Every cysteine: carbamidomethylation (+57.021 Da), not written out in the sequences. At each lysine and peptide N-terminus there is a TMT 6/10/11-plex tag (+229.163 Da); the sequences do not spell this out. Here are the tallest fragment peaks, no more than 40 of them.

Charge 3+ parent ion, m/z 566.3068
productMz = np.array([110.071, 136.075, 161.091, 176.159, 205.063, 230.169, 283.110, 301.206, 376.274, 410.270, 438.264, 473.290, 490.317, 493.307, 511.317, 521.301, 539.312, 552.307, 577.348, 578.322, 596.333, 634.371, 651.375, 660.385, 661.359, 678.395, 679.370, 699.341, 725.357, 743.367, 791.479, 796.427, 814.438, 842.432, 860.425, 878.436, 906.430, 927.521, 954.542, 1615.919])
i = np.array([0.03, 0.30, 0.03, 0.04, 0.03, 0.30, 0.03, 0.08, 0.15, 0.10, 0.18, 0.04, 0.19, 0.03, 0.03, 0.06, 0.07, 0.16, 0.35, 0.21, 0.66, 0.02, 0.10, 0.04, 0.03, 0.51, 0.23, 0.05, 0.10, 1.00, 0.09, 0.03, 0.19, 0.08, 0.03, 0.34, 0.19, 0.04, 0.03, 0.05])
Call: AHTGM[+15.9949]YLTSNK
P(correct): 0.99
Lower-ranked matches: none
Modifications: oxidation on M5
Molecular formula: C68[13C]8H123N17[15N]2O22S
Calculated monoisotopic mass: 1695.9020 Da
Matched intensity: 87%
Bond coverage: 10 of 10
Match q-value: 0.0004
Measured neutral mass: 1695.899 Da
Order taken from the database: none
Fragment matches:
Imm-H	110.071
Imm-Y	136.075
GM[+15.9949] internal	205.063
whole tag	230.169
b1	301.206
y1	376.274
a2	410.270
b2	438.264
y2-NH3	473.290
y2	490.317
a3	511.317
b3-H2O	521.301
b3	539.312
y3	577.348
b4-H2O	578.322
b4	596.333
y4-H2O	660.385
y4	678.395
b5-CH4SO	679.370
b5-H2O	725.357
b5	743.367
y5	791.479
b6-CH4SO	842.432
a6	878.436
b6	906.430
y6	954.542

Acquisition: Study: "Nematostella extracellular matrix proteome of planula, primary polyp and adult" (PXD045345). Organism of origin: Nematostella vectensis. Conditions of this sample: material: decellularized mesoglea (extracellular matrix). The proteins underwent trypsin digestion. MS used: Q Exactive.